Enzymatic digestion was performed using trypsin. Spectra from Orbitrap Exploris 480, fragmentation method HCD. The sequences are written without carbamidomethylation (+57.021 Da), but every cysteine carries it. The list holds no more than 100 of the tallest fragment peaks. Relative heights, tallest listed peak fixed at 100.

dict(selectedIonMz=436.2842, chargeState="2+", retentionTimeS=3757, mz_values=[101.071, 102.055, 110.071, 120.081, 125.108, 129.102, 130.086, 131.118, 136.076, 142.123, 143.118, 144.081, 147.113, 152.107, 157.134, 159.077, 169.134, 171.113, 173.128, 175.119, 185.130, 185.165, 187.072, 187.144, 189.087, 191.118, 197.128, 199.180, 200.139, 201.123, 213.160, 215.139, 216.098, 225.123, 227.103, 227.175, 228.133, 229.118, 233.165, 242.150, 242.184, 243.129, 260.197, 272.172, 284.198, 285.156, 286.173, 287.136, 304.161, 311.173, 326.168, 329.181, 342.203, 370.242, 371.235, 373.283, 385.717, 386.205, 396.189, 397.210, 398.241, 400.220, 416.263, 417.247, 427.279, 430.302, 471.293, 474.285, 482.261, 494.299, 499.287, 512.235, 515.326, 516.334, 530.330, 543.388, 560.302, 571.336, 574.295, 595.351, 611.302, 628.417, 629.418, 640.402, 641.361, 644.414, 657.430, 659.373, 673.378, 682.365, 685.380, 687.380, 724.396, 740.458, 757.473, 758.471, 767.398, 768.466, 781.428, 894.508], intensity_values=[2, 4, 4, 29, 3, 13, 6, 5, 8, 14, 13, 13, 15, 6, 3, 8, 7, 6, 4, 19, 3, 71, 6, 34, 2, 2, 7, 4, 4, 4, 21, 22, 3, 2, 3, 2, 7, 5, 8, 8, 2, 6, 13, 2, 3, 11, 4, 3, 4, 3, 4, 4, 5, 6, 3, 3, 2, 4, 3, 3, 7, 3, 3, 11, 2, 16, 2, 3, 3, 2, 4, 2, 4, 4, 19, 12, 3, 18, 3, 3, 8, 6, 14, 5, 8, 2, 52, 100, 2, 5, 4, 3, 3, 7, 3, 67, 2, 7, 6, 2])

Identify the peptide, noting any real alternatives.
- LTNLGILK: firm, 99%

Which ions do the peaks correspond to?
758.471: y7; 657.430: y6; 187.144: a2; 215.139: b2; 430.302: y4; 147.113: y1; 260.197: y2; 129.102: y1-18; 543.388: y5; 285.156: NLG internal; 197.128: b2-18; 398.241: NLGI internal; 130.086: y1-17; 640.402: y6-17; 386.205: TNLG internal; 499.287: b5; 329.181: b3; 311.173: b3-18; 373.283: y3; 284.198: LGI internal; 482.261: b5-17; 471.293: a5; 427.279: precursor-18^2+; 242.184: y2-18